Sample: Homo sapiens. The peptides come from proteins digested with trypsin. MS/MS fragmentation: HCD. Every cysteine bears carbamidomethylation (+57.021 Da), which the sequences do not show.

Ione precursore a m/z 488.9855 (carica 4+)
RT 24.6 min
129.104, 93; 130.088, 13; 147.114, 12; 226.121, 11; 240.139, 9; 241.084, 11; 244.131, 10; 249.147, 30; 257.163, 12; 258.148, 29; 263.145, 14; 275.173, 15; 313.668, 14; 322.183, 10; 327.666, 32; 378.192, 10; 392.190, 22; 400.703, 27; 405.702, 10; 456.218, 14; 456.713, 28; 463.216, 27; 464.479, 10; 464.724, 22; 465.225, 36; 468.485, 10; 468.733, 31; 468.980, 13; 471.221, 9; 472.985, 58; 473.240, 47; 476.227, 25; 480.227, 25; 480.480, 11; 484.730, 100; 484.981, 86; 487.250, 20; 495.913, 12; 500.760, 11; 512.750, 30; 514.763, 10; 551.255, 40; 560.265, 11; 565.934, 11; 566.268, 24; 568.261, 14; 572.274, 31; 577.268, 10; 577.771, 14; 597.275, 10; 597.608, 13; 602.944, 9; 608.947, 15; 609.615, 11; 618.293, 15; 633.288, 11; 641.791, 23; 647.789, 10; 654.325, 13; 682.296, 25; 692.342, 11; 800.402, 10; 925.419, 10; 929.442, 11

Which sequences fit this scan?
KRQEEEEVDKMM(ox)EQK (85%); or KRQEEEEVDKM(ox)MEQK (10%)

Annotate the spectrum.
m/z 129.104: y1-H2O
m/z 130.088: y1-NH3
m/z 147.114: y1
m/z 244.131: DK internal
m/z 257.163: y2-H2O
m/z 258.148: y2-NH3
m/z 263.145: b4-NH3^2
m/z 275.173: y2
m/z 327.666: b5-NH3^2
m/z 392.190: b6-NH3^2
m/z 400.703: b6^2
m/z 405.702: y6^2
m/z 456.218: b7-H2O^2
m/z 456.713: b7-NH3^2
m/z 463.216: y7^2
m/z 465.225: b7^2
m/z 472.985: prec-CH4SO^4
m/z 473.240: prec-CH4SO^4 isotope
m/z 484.730: prec-NH3^4
m/z 484.981: prec-NH3^4 isotope
m/z 512.750: y8^2
m/z 514.763: b8^2
m/z 551.255: y4
m/z 560.265: b13^3
m/z 568.261: y9-H2O^2
m/z 572.274: b9^2
m/z 577.268: y9^2
m/z 577.771: y9^2 isotope
m/z 602.944: b14^3
m/z 608.947: y14^3
m/z 618.293: y5-CH4SO
m/z 633.288: y10-NH3^2
m/z 641.791: y10^2
m/z 654.325: b5-NH3
m/z 682.296: y5
m/z 800.402: b6
m/z 925.419: y7
m/z 929.442: b7

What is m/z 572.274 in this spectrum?
The signal at m/z 572.274 corresponds to b9^2, namely the first 9 residues (KRQEEEEVD), charge 2+.